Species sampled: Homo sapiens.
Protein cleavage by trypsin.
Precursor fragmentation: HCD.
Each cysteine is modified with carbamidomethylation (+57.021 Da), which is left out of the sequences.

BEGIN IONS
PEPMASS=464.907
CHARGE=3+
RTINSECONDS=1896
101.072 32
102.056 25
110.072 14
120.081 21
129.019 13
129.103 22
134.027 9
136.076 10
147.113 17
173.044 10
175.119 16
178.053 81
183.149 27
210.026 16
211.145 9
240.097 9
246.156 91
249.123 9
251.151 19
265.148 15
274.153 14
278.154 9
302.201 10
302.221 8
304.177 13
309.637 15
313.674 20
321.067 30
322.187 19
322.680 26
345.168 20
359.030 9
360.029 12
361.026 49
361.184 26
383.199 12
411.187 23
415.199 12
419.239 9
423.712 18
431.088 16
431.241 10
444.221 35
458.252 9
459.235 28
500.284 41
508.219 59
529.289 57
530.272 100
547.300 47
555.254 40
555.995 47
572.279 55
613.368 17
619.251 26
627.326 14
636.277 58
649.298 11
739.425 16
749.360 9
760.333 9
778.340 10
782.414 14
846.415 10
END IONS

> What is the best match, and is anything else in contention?
QPHLAPLQM(+15.99)DAR (confidence 99%)

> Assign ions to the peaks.
175.119: y1, 246.156: y2, 361.184: y3, 508.219: y4, 636.277: y5, 749.360: y6, 846.415: y7, 423.712: y7^2+, 547.300: b5, 274.153: b5^2+, 322.680: b6^2+, 444.221: y4-CH4SO, 572.279: y5-CH4SO, 619.251: y5-NH3, 309.637: y5-H2O^2+, 782.414: y7-CH4SO, 415.199: y7-NH3^2+, 345.168: b3-H2O, 458.252: b4-H2O, 529.289: b5-H2O, 530.272: b5-NH3, 265.148: b5-H2O^2+, 627.326: b6-NH3, 313.674: b6-H2O^2+, 739.425: b7-H2O, 101.072: a1, 183.149: int PL-CO, 211.145: int PL, 251.151: int HL, 322.187: int HLA, 419.239: int PHLA, 110.072: Imm-H